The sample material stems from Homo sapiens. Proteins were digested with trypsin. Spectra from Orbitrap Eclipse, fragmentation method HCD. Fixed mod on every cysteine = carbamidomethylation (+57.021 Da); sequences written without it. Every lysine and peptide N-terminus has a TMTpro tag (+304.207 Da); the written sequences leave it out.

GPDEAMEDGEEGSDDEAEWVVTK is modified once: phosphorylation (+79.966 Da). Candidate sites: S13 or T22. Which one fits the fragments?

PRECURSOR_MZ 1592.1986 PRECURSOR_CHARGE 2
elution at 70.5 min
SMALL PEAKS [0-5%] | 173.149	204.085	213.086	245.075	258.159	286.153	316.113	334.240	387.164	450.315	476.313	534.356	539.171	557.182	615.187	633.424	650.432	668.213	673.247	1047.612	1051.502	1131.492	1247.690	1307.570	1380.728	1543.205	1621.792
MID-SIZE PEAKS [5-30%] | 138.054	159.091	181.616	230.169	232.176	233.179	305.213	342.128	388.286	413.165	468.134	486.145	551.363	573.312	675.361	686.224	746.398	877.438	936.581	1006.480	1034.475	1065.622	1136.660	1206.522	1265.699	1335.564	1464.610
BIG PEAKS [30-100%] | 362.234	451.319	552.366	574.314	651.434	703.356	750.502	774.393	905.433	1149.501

Supporting ion data: y2 at 552.366, y3 at 651.434 and y4 at 750.502. Fit: S13, not T22. The site of modification is S13; the peptide is GPDEAMEDGEEGS[+79.9663]DDEAEWVVTK.

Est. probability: 0.99
Peak assignments: imm W (159.091), internal PD (213.086), internal DE (245.075), internal WV-CO (258.159), internal WV (286.153), intact tag (305.213), internal DEA (316.113), a1 (334.240), internal PDE (342.128), b1 (362.234), internal AEW (387.164), internal PDEA (413.165), y1 (451.319), y2-H2O (534.356), y2 (552.366), b3 (574.314), y3-H2O (633.424), y3 (651.434), internal PDEAME (673.247), a4 (675.361), b4 (703.356), a5 (746.398), y4 (750.502), b5 (774.393), a6 (877.438), b6 (905.433), y5 (936.581), a7 (1006.480), b7 (1034.475), y6-H2O (1047.612), y6 (1065.622), b8-H2O (1131.492), y7 (1136.660), b8 (1149.501), b9 (1206.522), y8-H2O (1247.690), y8 (1265.699), a10 (1307.570), b10 (1335.564), y9 (1380.728), b11 (1464.610), precursor-H3PO4²⁺ (1543.205), y12-H3PO4 (1621.792)